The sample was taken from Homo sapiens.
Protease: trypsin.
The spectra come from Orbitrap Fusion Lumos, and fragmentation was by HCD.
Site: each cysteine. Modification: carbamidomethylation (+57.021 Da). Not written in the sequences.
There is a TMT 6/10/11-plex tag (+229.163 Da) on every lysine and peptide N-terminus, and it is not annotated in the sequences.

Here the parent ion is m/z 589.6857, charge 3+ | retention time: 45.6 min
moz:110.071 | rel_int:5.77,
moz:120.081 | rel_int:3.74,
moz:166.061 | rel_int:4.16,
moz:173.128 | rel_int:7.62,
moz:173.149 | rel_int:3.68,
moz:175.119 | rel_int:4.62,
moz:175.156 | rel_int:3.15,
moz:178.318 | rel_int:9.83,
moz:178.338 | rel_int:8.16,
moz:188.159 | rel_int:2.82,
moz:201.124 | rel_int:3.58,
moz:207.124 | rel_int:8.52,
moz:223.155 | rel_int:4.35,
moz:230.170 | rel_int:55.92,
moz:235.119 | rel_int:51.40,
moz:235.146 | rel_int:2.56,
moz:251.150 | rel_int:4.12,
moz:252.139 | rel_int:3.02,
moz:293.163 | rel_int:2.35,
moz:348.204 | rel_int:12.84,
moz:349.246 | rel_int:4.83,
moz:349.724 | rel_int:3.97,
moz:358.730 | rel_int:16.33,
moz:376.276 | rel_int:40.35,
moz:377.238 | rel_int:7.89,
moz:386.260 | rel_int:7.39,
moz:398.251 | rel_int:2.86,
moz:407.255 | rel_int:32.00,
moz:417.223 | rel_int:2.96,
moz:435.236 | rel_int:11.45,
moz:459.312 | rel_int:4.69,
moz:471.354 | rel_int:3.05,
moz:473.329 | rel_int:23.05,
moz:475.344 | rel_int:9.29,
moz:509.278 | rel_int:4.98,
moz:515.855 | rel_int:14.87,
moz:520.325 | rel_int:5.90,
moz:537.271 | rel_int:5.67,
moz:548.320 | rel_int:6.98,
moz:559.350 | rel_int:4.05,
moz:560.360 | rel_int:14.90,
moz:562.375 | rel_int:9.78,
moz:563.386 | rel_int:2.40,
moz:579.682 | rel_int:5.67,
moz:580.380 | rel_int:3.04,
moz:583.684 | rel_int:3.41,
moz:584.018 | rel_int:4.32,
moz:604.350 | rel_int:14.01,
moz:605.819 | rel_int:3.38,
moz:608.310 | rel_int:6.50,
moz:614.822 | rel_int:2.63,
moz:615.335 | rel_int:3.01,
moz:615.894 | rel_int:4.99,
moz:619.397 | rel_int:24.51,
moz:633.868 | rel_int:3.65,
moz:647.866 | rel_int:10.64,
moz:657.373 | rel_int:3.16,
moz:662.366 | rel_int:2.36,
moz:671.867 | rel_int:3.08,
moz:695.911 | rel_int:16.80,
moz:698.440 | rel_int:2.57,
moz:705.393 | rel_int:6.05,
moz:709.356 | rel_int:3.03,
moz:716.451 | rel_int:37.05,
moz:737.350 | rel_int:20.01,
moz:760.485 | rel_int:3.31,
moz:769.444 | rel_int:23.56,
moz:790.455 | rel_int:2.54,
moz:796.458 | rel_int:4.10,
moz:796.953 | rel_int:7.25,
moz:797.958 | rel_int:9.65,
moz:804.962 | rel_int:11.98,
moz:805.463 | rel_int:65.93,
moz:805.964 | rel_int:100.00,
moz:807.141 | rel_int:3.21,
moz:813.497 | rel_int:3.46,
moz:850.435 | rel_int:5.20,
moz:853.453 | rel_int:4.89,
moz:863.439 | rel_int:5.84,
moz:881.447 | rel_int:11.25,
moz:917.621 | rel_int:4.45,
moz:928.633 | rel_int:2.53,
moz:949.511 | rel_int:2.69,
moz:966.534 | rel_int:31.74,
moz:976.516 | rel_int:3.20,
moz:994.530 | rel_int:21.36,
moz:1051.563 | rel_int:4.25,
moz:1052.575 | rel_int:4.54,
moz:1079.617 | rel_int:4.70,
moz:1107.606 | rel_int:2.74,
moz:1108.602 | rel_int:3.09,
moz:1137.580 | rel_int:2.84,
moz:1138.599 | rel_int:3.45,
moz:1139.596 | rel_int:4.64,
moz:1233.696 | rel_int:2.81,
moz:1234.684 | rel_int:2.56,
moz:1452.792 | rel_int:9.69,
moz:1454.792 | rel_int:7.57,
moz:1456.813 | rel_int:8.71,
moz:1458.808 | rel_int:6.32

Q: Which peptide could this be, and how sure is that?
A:
- FCAEIKSPK (confident)

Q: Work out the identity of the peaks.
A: immonium F 120.081; tag ion 230.170; a1 349.246; y1 376.276; b1 377.238; y4++ 459.312; y2 473.329; a2 509.278; y5++ 515.855; b2 537.271; y3 560.360; y6++ 580.380; prec-H2O+++ 583.684; prec-H2O+++ 13C 584.018; b6++ 604.350; b3 608.310; y7++ 615.894; b7++ 647.866; y8++ 695.911; a4 709.356; b4 737.350; b5 850.435; y4 917.621

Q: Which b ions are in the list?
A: b1, b2, b3, b4, b5, b6 and b7.